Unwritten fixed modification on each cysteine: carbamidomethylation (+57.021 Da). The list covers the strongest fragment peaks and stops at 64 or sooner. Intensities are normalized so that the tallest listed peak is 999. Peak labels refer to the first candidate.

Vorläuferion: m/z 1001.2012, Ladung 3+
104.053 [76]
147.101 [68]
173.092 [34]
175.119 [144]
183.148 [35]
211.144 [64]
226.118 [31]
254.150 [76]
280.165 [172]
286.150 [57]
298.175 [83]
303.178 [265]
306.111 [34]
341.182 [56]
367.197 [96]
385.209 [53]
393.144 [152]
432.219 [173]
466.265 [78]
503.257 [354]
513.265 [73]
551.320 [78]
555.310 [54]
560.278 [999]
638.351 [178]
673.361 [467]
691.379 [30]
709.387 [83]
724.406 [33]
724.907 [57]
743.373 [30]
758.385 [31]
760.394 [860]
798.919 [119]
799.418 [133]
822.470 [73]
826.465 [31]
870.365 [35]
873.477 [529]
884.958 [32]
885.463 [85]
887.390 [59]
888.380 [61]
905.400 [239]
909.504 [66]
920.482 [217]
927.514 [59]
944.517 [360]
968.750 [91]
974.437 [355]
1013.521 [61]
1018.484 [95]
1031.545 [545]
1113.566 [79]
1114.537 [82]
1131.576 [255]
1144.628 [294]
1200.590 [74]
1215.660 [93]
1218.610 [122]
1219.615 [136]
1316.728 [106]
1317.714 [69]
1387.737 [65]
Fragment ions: y1 +R at 175.119, y2 +Q at 303.178, y3 +E at 432.219, y4 +A at 503.257, y5 +G at 560.278, y6 +L at 673.361, y7 +S at 760.394, y8 +L at 873.477, y9 +A at 944.517, y10 +S at 1031.545, y11 +L at 1144.628, y12 +A at 1215.660, b3 +SSM at 306.111, b4 +S at 393.144, b9 at 905.400, b10 +L at 1018.484, b11 +L at 1131.576, b12 +S at 1218.610, y2-NH3 at 286.150, y7-NH3 at 743.373, b9-H2O at 887.390, b9-NH3 at 888.380, b11-H2O at 1113.566, b11-NH3 at 1114.537, b12-H2O at 1200.590, internal-AT at 173.092, internal-PL-CO at 183.148, internal-PL at 211.144, internal-LSP-H2O at 280.165, internal-LSP at 298.175, internal-SPLS at 385.209, internal-PTTNV at 513.265, imm M at 104.053, b12+i at 1219.615
First choice: SSMSPTTNVLLSPLSVATALSALSLGAEQR (confidence 99%)
PTMs: none; Theoretical neutral mass: 3000.5802 Da; Bond coverage: 18 of 29; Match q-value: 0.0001; Observed mass: 3000.582 Da; Order taken from the database: S1-M3, P5-V9, P13-T18

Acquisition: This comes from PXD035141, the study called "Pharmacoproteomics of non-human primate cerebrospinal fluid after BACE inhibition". This one is from Macaca mulatta. The sample: material: cerebrospinal fluid. The peptides result from digestion with trypsin. Fragmentation by HCD; spectra measured on Q Exactive.